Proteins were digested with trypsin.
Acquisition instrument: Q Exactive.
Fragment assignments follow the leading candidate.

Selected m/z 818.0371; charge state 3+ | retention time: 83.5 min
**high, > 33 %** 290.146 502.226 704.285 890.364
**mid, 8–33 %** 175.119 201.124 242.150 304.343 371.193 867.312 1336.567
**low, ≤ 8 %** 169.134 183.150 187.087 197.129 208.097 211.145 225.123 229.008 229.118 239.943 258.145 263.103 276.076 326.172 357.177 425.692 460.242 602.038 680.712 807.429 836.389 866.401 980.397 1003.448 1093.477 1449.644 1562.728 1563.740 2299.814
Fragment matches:
502.226	y4
290.146	y2
890.364	y7
704.285	y6
175.119	y1
242.150	b2
201.124	EV-CO internal
371.193	b3
1336.567	b12
229.118	EV internal
225.123	b2-NH3
866.401	b15-NH3++
1563.740	b14 isotope
197.129	VP internal
326.172	EVP internal
1003.448	y8
169.134	VP-CO internal
357.177	QEV internal
1562.728	b14
1449.644	b13
Proposed sequence: IQEVPHEGPMCDLLWSDPDDR, 0.90
Monoisotopic mass: 2451.0835 Da | Explained intensity: 79% | Bond coverage: 9 of 20 | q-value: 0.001 | Residues the ladder does not order: I1-Q2, V4-D12, S16-D17, P18-D19